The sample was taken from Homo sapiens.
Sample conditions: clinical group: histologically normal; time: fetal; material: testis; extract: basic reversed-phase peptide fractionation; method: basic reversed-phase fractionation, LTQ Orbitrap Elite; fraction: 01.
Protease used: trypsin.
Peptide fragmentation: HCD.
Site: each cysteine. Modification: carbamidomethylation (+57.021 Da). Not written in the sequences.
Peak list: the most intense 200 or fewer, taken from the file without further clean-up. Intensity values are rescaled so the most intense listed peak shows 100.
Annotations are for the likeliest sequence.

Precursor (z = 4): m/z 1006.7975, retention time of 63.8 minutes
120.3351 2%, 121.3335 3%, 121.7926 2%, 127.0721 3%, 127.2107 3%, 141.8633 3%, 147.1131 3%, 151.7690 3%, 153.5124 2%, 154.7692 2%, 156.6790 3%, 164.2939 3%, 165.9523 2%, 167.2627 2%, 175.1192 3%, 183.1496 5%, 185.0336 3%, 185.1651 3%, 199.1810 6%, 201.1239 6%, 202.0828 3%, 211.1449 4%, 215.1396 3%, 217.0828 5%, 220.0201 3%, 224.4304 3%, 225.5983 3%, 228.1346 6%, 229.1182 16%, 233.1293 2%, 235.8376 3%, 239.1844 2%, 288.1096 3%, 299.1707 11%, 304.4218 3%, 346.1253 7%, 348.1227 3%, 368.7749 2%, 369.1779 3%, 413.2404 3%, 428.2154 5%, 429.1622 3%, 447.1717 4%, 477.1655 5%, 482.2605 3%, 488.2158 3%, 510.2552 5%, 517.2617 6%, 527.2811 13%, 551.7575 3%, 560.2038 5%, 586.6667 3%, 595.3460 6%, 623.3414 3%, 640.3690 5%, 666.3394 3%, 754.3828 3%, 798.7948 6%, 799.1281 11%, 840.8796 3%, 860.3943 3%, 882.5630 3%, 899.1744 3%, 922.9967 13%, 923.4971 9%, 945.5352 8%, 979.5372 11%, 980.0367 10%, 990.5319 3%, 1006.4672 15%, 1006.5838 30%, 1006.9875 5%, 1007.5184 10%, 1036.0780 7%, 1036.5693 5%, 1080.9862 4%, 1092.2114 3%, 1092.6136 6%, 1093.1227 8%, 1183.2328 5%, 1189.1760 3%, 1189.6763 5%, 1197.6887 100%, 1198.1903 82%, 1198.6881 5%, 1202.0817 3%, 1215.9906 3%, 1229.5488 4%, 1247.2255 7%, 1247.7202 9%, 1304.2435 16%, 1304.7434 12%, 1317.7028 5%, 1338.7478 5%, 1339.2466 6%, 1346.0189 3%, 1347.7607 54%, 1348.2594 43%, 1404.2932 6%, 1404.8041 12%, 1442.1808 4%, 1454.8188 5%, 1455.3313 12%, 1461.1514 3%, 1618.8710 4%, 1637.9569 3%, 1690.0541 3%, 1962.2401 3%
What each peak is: y1 = 175.1192, int. PI-CO = 183.1496, a2 = 201.1239, int. SN = 202.0828, int. PI = 211.1449, int. TI = 215.1396, int. TD = 217.0828, int. LN = 228.1346, b2 = 229.1182, int. LNA = 299.1707, int. TDE = 346.1253, int. MTD = 348.1227, int. ELNA = 428.2154, int. TDET = 447.1717, int. MTDE = 477.1655, b5-NH3 = 510.2552, b5 = 527.2811, b6-NH3 = 623.3414, b6 = 640.3690, b7-NH3 = 754.3828, y21(3+) = 798.7948, y21(3+) 13C = 799.1281, y16(2+) = 922.9967, y16(2+) 13C = 923.4971, y8 = 945.5352, y17(2+) = 979.5372, y17(2+) 13C = 980.0367, y18(2+) = 1036.0780, y19(2+) = 1092.6136, y19(2+) 13C = 1093.1227, y21-NH3(2+) = 1189.1760, y21-NH3(2+) 13C = 1189.6763, y21(2+) = 1197.6887, y21(2+) 13C = 1198.1903, y21(2+) 13C2 = 1198.6881, y22(2+) = 1247.2255, y22(2+) 13C = 1247.7202, y23(2+) = 1304.2435, y23(2+) 13C = 1304.7434, y11 = 1317.7028, y24-H2O(2+) = 1338.7478, y24-H2O(2+) 13C = 1339.2466, y24(2+) = 1347.7607, y24(2+) 13C = 1348.2594, y25(2+) = 1404.2932, y25(2+) 13C = 1404.8041, y26(2+) = 1454.8188, y26(2+) 13C = 1455.3313, y29-NH3(2+) = 1618.8710
Sequence: VELNALMTDETISNVPILILGNKIDRTDAISEEKLR
Reliability: highly likely
Elemental formula: C174H299N47O59S
Protein: Small COPII coat GTPase SAR1A (SAR1A, Q9NR31)
Position in protein: 113-148
Taxon: Homo sapiens
Precursor neutral mass: 4023.161 Da